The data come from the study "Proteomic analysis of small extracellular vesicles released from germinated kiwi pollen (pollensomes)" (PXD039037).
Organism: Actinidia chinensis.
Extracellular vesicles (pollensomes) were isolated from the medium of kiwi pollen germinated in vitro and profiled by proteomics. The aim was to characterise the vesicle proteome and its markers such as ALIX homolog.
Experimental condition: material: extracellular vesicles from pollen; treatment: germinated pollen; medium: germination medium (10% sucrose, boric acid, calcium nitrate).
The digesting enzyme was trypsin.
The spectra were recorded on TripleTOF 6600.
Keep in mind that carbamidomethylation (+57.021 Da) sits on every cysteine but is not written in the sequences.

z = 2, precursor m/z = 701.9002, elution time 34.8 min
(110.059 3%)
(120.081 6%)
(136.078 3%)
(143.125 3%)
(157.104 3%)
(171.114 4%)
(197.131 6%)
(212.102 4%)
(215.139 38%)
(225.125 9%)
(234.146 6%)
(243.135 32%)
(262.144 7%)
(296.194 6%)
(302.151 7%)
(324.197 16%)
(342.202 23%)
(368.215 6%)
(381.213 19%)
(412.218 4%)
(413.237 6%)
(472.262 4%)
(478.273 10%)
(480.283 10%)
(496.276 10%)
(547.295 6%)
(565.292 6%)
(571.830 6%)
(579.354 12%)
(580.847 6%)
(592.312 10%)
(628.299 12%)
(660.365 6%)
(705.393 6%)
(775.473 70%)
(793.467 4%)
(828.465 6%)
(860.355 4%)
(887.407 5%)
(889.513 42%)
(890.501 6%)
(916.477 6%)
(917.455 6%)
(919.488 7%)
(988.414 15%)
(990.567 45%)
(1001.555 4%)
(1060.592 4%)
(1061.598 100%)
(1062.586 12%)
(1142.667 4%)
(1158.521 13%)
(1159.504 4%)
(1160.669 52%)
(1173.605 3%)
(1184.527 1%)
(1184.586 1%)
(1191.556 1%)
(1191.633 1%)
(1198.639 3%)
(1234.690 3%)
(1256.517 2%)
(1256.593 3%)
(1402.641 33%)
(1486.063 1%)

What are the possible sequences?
{"ELVATNPVVVFSK": "99%"}

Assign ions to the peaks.
120.081 (imm. F), 171.114 (internal VA), 212.102 (internal NP), 215.139 (a2), 225.125 (b2-18), 234.146 (y2), 243.135 (b2), 324.197 (b3-18), 342.202 (b3), 381.213 (y3), 412.218 (internal TNPV), 413.237 (b4), 480.283 (y4), 496.276 (b5-18), 571.830 (y11-18^2), 579.354 (y5), 580.847 (y11^2), 775.473 (y7), 889.513 (y8), 990.567 (y9), 1061.598 (y10), 1142.667 (y11-18), 1160.669 (y11)